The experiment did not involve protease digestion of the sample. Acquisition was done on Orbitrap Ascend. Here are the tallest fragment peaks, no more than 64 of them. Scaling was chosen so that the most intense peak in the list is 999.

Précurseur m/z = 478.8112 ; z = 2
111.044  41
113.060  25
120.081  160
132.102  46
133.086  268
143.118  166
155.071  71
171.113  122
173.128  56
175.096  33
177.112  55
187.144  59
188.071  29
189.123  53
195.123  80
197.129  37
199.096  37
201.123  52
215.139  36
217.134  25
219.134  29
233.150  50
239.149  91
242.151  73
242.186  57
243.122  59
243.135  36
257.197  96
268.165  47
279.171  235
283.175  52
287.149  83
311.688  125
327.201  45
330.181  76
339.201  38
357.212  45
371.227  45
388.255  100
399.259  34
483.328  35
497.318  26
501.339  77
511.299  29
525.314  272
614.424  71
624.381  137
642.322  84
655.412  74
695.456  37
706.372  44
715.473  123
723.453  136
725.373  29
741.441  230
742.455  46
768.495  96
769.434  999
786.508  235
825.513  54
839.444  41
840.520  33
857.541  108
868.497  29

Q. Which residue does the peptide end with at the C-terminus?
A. Leucine or isoleucine [L/I].

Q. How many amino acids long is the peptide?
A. Residue count: 9.

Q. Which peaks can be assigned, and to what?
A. 132.102 -> y1 | 388.255 -> y3 | 501.339 -> y4 | 614.424 -> y5 | 715.473 -> y6 | 786.508 -> y7 | 857.541 -> y8 | 171.113 -> b2 | 242.151 -> b3 | 825.513 -> b8 | 243.135 -> y2-NH3 | 371.227 -> y3-NH3 | 483.328 -> y4-H2O | 768.495 -> y7-H2O | 840.520 -> y8-NH3 | 143.118 -> a2 | 357.212 -> internal AATL | 399.259 -> internal ATLL

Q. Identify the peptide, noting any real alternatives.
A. VAATLLKQL
Conf.: very strong

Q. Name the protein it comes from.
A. Asparagine synthetase [glutamine-hydrolyzing] (ASNS, P08243), residues 266 to 274.

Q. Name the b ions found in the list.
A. b2, b3 and b8.

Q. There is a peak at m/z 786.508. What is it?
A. The peak at m/z 786.508 comes from y7, that is, the last 7 residues (ATLLKQL), charge 1+.

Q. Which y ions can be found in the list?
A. y1, y3, y4, y5, y6, y7 and y8.